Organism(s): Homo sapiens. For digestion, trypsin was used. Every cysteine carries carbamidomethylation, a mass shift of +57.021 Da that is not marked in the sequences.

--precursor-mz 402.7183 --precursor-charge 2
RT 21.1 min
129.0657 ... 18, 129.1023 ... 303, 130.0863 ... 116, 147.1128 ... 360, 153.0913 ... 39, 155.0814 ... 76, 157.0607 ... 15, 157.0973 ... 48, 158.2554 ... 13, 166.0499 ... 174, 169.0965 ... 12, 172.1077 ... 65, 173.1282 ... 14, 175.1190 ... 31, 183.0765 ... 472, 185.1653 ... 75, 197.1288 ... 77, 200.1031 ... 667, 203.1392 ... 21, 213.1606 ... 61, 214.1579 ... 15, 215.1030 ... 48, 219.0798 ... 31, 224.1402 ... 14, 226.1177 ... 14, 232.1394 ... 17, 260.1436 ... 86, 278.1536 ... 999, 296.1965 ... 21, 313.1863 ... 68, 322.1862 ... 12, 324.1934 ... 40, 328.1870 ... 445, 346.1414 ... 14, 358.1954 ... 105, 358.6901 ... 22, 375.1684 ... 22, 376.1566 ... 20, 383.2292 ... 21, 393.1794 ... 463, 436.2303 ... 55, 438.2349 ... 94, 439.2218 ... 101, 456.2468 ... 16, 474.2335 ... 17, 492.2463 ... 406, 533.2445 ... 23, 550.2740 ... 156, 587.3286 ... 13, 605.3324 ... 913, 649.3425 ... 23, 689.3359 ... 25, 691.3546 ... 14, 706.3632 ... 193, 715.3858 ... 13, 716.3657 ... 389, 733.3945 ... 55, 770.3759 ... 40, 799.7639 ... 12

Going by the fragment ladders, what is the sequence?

Precursor m/z = 402.7183, charge = 2+, neutral mass = 803.422 Da.

Start at 19.018 (water plus a proton) and follow the y series from the C-terminus:
y1 147.1128: +128.0950 = K
y2 278.1536: +131.0408 = M
y3 393.1794: +115.0258 = D
y4 492.2463: +99.0669 = V
y5 605.3324: +113.0861 = L/I
y6 733.3945: +128.0621 = Q
The whole peptide (MH+) lies 71.03 above the last y ion, matching A

b series from the N-terminal end, starting value H+ (1.007):
b2 200.1031: +199.0958 = possibly A + Q
b3 313.1863: +113.0832 = L/I

It matches AQLVDMK, which is 803.421 Da by calculation. These steps cannot tell L from I.

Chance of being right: 0.99
Marked peaks:
ion	m/z
y1-H2O	129.10
y1-NH3	130.09
y1	147.11
a2	172.11
b2-NH3	183.08
int(LV-CO)	185.17
b2	200.10
int(LV)	213.16
int(VD)	215.10
y2-H2O	260.14
y2	278.15
b3	313.19
int(LVD)	328.19
int(VDM)	346.14
y6-H2O++	358.20
y6-NH3++	358.69
y3-H2O	375.17
y3-NH3	376.16
y3	393.18
int(QLVD)	456.25
y4-H2O	474.23
y4	492.25
y5-H2O	587.33
y5	605.33
y6-H2O	715.39
y6-NH3	716.37
y6	733.39